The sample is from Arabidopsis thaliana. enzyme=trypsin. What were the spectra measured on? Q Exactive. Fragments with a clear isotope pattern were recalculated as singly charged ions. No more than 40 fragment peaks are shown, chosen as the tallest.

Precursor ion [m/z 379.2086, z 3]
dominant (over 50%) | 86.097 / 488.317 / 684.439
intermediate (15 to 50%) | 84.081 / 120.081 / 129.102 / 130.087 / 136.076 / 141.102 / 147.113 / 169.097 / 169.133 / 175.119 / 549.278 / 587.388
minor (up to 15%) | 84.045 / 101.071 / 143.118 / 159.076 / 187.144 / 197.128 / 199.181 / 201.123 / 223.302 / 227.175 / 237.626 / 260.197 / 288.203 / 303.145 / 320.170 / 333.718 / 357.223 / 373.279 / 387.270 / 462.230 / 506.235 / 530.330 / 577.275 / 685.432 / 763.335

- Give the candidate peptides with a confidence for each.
  YRE[Carbamidomethyl]AADLIK, 90%

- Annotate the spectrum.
  147.113 y1, 260.197 y2, 373.279 y3, 187.144 y3^2, 320.170 b2, 506.235 b3, 577.275 b4, 763.335 b6, 129.102 y1-18, 130.087 y1-17, 303.145 b2-17, 549.278 a4, 199.181 internal-LI-28, 227.175 internal-LI, 84.081 immonium K-17, 86.097 immonium L/I, 136.076 immonium Y

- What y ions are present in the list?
  y1, y2 and y3.

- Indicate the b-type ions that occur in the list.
  b2, b3, b4 and b6.